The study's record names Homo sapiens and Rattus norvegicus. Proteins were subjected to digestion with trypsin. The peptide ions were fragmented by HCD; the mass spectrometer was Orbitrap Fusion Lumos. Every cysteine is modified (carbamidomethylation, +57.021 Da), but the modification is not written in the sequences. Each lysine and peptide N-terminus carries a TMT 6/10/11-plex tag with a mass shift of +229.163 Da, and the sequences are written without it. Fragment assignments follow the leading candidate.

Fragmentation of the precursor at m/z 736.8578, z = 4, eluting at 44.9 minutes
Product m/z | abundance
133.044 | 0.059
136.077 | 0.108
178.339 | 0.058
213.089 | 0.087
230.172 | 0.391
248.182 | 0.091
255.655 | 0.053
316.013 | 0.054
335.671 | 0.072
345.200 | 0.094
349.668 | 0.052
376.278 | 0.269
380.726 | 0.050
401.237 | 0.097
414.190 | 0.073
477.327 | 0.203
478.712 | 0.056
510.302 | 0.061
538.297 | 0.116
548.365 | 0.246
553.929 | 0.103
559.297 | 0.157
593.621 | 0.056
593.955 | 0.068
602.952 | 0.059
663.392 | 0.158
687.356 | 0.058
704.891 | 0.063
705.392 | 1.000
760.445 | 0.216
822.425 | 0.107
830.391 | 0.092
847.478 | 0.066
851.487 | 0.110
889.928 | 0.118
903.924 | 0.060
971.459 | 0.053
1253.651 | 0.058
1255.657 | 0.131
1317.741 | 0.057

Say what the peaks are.
376.278: y1 +K, 477.327: y2 +T, 548.365: y3 +A, 663.392: y4 +D, 760.445: y5 +P, 380.726: y5++, 847.478: y6 +S, 401.237: b2 +GN, 538.297: b3 +H, 349.668: b4++ +C, 414.190: b5++ +E, 478.712: b6++ +E, 830.391: b10++, 553.929: b10+++, 903.924: b11++ +F, 602.952: b11+++, 510.302: a3, 213.089: internal-PD, 133.044: imm(C(cam)), 136.077: imm(Y), 230.172: whole tag

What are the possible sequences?
  GNHCEECKEGFYQSPDATK [0.99]

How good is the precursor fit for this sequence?
The computed m/z is 736.8598; the error is therefore -2.7 ppm.

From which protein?
Multiple epidermal growth factor-like domains protein 9 (MEGF9, Q9H1U4, Homo sapiens), residues 326 to 344.

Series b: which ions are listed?
b2, b3, b4, b5, b6, b10 and b11.